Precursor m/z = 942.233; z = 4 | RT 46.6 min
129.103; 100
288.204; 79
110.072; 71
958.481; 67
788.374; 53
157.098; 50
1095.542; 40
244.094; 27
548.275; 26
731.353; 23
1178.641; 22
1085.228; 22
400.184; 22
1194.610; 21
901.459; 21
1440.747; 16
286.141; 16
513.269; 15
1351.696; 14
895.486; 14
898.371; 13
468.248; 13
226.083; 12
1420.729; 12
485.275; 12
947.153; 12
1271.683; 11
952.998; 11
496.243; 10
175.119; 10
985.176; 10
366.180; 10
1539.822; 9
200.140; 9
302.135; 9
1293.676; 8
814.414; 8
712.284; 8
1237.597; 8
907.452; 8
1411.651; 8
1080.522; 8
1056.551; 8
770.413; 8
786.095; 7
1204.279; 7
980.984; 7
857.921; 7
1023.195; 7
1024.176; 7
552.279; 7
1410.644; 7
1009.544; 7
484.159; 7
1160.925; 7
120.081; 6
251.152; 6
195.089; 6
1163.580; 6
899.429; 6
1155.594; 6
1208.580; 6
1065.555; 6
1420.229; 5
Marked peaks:
Imm-H 110.072
Imm-F 120.081
a_2 129.103
b_2 157.098
y_1 175.119
int(HG) 195.089
int(EN-H2O) 226.083
int(EN) 244.094
int(IH) 251.152
b_3 286.141
y_2 288.204
int(SVD) 302.135
y_6(2+) 366.180
b_4 400.184
int(EPLQ) 468.248
a_5 485.275
b_5-NH3 496.243
b_5 513.269
y_10(2+) 548.275
y_6 731.353
y_14(2+) 770.413
y_21(3+) 786.095
y_7 788.374
y_16(2+) 895.486
y_8 901.459
y_25(3+) 947.153
y_17(2+) 952.998
y_9 958.481
y_18(2+) 1009.544
y_29(3+) 1085.228
y_10 1095.542
y_31(3+) 1160.925
b_21(2+) 1163.580
y_21(2+) 1178.641
y_11 1194.610
y_23(2+) 1271.683
y_12 1293.676
y_24(2+) 1351.696
b_13 1410.644
b_13 13C 1411.651
y_25(2+) 1420.229
y_25(2+) 13C 1420.729
y_13 1440.747
y_14 1539.822
First choice: GVENISVDIHC[+57.0215]GEPLQIDHLVFVVHGIGPAC[+57.0215]DLR - confident, 99%
Share of listed intensity explained: 86%
Bonds covered: 22 of 33
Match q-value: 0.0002
Source protein: Triacylglycerol hydrolase DDHD2 (DDHD2, O94830)
Observed mass: 3764.903 Da
Order not fixed by the main ion series: G1-V2, S6-I9, G12-E13, P14-Q16, H19-L20, P29-D32

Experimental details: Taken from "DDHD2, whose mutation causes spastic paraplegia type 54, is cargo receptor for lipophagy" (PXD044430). Species sampled: Homo sapiens. Conditions of this sample: strain: 293T; material: cell lysate; genotype: FLAG-DDHD2 overexpression; treatment: oleic acid; extract: anti-FLAG immunoprecipitation. The digestion used trypsin. Instrument and fragmentation method: Orbitrap Fusion Lumos, HCD.